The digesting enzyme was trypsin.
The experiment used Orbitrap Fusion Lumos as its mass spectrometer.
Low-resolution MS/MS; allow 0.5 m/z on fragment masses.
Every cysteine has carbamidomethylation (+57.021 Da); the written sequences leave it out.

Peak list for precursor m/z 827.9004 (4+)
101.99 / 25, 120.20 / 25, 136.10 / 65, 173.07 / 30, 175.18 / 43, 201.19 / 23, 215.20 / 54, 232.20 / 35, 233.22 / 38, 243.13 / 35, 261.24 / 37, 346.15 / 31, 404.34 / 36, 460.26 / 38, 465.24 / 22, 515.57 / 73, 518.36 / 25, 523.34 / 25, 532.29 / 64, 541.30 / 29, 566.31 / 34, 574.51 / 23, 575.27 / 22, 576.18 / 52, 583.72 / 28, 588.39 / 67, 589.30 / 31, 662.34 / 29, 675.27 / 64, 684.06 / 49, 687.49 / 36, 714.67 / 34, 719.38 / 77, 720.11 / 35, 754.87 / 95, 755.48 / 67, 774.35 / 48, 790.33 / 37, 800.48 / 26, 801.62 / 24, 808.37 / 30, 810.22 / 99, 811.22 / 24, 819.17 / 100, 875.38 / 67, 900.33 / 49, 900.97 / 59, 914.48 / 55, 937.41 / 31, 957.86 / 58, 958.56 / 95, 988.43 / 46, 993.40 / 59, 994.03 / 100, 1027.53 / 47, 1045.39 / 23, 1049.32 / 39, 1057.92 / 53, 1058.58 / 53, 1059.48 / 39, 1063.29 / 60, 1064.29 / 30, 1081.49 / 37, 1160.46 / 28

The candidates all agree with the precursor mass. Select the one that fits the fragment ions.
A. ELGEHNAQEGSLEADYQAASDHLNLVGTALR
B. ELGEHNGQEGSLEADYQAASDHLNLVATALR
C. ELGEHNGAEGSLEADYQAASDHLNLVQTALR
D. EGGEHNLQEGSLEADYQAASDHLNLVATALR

C - ELGEHNGAEGSLEADYQAASDHLNLVQTALR. Matches among the b and y ions: 9 for A, 7 for B, 27 for C and 5 for D.

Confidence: high
Annotation: y15²⁺ 819.17, y5 588.39, b15²⁺ 755.48, Imm-Y 136.10, y18²⁺ 993.40, y17²⁺ 957.86, y8 914.48, a2 or b4²⁺ 215.20, y19²⁺ 1057.92, y16²⁺ 900.33, y9 1027.53, y1 175.18, y4 460.26, b11 1081.49, y6 687.49, b2 243.13, b5 566.31, y5+i 589.30, b9 937.41, b8 808.37, b11²⁺ 541.30, b13²⁺ or b6-H2O 662.34, y7 800.48, a1 101.99